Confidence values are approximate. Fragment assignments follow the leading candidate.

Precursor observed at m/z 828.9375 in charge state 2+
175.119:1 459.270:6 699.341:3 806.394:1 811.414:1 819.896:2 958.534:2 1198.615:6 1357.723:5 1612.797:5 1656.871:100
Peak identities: 175.119 -> y1+, 459.270 -> y4+, 958.534 -> y9+, 1357.723 -> y12+, 699.341 -> b6+, 1198.615 -> b11+, 1656.871 -> prec+
Possible peptides:
* ALDRQDITVADAVNR (probable, 90%)
Mods: none
Formula: C68H117N23O25
Monoisotopic mass: 1655.8591 Da
Matched intensity: 93%
Source protein: Phosphoribosylformylglycinamidine synthase (purL, A0A7H8UE33)
Organism: Enterobacter cloacae
Residues the ladder does not order: A1-D3, R4-D6, I7-D11, A12-N14

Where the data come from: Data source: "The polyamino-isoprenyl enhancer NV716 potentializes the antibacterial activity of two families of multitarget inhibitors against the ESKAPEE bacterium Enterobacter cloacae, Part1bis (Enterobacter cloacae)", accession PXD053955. Organism(s): Enterobacter cloacae. Recorded for this sample: strain: ATCC 23355; material: cell lysate; extract: streptavidin enrichment of click-labelled proteins. Protease used: trypsin. Spectra were acquired on Q Exactive Plus. Peaks come from MaxQuant's processed lists, in which most multiply charged fragments are given as 1+.